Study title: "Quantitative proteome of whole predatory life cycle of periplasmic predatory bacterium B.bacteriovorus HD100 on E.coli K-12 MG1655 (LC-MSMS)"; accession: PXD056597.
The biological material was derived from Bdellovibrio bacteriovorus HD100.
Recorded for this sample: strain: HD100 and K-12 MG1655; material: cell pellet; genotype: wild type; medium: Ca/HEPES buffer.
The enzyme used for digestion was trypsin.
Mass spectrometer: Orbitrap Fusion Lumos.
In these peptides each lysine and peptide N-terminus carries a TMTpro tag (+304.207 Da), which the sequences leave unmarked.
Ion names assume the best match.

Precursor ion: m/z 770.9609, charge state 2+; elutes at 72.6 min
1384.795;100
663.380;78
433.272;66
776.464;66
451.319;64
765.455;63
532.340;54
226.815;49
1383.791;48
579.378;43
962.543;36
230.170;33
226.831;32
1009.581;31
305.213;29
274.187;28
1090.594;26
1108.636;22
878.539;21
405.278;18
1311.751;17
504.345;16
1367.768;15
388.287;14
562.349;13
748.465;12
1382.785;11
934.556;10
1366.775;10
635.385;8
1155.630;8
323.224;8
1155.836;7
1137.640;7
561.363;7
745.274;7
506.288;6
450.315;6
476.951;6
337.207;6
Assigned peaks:
* 663.380 = b3
* 433.272 = b1
* 776.464 = b4
* 451.319 = y1
* 765.455 = y3
* 532.340 = b2
* 579.378 = y2
* 962.543 = b5
* 1009.581 = y5
* 305.213 = whole tag
* 1090.594 = b6
* 878.539 = y4
* 405.278 = a1
* 504.345 = a2
* 562.349 = y2-NH3
* 748.465 = a4
* 635.385 = a3
* 561.363 = y2-H2O
Candidate peptides:
1. QVMLWQK	99%
Modifications: only the fixed ones; Chemical formula: C59[13C]14H119N13[15N]4O16S; Calculated mass: 1539.9093 Da; Intensity explained: 59%; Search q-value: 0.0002; Taxon: Bdellovibrio bacteriovorus; Observed mass: 1539.907 Da; Order taken from the database: none